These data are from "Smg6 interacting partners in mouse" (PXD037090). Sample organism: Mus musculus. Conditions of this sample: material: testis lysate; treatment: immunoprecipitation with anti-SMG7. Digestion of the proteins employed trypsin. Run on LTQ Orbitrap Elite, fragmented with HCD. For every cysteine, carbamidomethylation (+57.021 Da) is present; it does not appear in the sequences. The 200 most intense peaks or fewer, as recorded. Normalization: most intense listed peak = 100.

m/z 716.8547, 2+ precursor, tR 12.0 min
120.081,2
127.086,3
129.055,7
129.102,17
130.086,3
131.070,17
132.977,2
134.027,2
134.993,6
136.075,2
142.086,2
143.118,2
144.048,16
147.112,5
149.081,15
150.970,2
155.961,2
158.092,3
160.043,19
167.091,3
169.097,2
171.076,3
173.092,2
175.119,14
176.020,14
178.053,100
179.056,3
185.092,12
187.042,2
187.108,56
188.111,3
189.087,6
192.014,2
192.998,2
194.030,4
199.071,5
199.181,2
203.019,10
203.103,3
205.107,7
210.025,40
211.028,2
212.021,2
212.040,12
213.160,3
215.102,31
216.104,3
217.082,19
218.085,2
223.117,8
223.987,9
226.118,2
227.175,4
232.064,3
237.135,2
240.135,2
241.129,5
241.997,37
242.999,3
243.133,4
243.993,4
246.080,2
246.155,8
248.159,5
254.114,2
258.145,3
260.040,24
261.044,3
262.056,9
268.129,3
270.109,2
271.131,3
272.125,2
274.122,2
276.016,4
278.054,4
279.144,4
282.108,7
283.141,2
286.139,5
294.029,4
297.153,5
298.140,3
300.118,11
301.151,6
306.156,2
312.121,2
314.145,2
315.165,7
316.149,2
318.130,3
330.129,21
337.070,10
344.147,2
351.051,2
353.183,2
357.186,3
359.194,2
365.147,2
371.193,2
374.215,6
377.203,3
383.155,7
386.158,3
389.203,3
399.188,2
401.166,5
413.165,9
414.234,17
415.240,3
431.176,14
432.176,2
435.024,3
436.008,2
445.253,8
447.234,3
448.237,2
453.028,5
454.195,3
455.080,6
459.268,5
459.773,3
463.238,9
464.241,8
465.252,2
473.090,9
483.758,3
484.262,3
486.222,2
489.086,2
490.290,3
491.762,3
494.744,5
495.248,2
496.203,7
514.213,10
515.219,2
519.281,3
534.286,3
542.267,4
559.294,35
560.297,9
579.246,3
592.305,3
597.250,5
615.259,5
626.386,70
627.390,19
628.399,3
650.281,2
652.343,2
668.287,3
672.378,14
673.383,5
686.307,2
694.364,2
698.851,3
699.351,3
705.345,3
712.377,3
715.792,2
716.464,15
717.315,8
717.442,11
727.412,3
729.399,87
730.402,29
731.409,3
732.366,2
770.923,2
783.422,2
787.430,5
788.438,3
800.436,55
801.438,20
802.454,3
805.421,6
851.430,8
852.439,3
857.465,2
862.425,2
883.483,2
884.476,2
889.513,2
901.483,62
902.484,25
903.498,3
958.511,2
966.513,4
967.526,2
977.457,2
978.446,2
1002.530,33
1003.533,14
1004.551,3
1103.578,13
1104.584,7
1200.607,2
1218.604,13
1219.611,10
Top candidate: DVDTTTAGINAQAR (secure, 99%)
PTMs: none | Formula: C57H97N19O24 | Precursor mass error: -0.4 ppm | Bonds covered: 12 of 13 | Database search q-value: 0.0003 | Protein match: Ras-associating and dilute domain-containing protein (Radil, Q69Z89) | Location: 201-214
Fragment assignments: 158.092 y1-NH3; 173.092 int TA; 175.119 y1; 185.092 int TT-H2O; 187.108 a2; 188.111 a2 M+1; 189.087 int DT-CO; 199.071 int DT-H2O; 203.103 int TT; 215.102 b2; 216.104 b2 M+1; 217.082 int DT; 218.085 int DT M+1; 246.155 y2; 298.140 int VDT-H2O; 300.118 int DTT-H2O; 312.121 b3-H2O; 314.145 int NAQ; 316.149 int VDT; 318.130 int DTT; 330.129 b3; 357.186 y3-NH3; 374.215 y3; 413.165 b4-H2O; 431.176 b4; 432.176 b4 M+1; 445.253 y4; 514.213 b5-H2O; 515.219 b5-H2O M+1; 542.267 y5-NH3; 559.294 y5; 560.297 y5 M+1; 615.259 b6-H2O; 672.378 y6; 673.383 y6 M+1; 712.377 y7-NH3; 729.399 y7; 730.402 y7 M+1; 731.409 y7 M+2; 800.436 y8; 801.438 y8 M+1; 901.483 y9; 902.484 y9 M+1; 1002.530 y10; 1003.533 y10 M+1; 1103.578 y11; 1104.584 y11 M+1; 1218.604 y12; 1219.611 y12 M+1